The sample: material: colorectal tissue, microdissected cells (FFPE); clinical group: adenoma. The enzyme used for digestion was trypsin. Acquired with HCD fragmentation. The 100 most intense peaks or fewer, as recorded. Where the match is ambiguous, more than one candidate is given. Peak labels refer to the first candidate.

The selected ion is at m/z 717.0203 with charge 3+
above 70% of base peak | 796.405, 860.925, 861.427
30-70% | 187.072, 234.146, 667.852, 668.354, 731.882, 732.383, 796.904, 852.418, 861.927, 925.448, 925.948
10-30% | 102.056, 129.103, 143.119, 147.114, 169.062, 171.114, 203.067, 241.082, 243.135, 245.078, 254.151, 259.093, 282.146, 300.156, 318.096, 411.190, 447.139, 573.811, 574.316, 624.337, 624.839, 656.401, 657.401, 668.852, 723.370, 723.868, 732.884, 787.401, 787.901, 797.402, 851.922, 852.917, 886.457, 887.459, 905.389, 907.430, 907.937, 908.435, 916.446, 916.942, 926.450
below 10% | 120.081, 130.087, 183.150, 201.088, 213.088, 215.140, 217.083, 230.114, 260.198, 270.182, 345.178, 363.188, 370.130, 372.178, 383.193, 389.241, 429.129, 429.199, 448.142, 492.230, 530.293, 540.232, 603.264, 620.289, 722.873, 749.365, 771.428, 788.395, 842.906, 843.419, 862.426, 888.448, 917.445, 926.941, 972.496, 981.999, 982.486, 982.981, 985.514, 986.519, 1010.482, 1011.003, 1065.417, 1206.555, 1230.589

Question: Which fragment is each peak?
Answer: a1 at 102.056, y1-H2O at 129.103, y1-NH3 at 130.087, internal GL-CO at 143.119, y1 at 147.114, b2-H2O at 169.062, internal GL at 171.114, b2 at 187.072, internal LE-CO at 215.140, internal ES at 217.083, y2 at 234.146, internal EE-H2O at 241.082, internal LE at 243.135, internal EE at 259.093, b3-H2O at 282.146, b3 at 300.156, y3-H2O at 345.178, y3 at 363.188, internal LEE at 372.178, b4-H2O at 411.190, b4 at 429.199, y4 at 492.230, y9^2 at 530.293, b5-H2O at 540.232, y10^2 at 573.811, y10^2 isotope at 574.316, y5-NH3 at 603.264, y5 at 620.289, y11^2 at 624.337, y11^2 isotope at 624.839, y12^2 at 667.852, y12^2 isotope at 668.354, y12^2 2nd isotope at 668.852, y13-H2O^2 at 722.873, y13-NH3^2 at 723.370, y13-NH3^2 isotope at 723.868, y13^2 at 731.882, y13^2 isotope at 732.383, y13^2 2nd isotope at 732.884, y14-H2O^2 at 787.401, y14-H2O^2 isotope at 787.901, y14^2 at 796.405, y14^2 isotope at 796.904, y14^2 2nd isotope at 797.402, y15-H2O^2 at 851.922, y15-NH3^2 at 852.418, y15-NH3^2 isotope at 852.917, y15^2 at 860.925, y15^2 isotope at 861.427, y15^2 2nd isotope at 861.927, y15^2 3rd isotope at 862.426, y16-H2O^2 at 916.446, y16-NH3^2 at 916.942, y16-NH3^2 isotope at 917.445, y16^2 at 925.448, y16^2 isotope at 925.948, y16^2 2nd isotope at 926.450, y17^2 at 981.999

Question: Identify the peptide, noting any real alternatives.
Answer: EGLEEEQSTSGRLLQEESK (prob. 99%)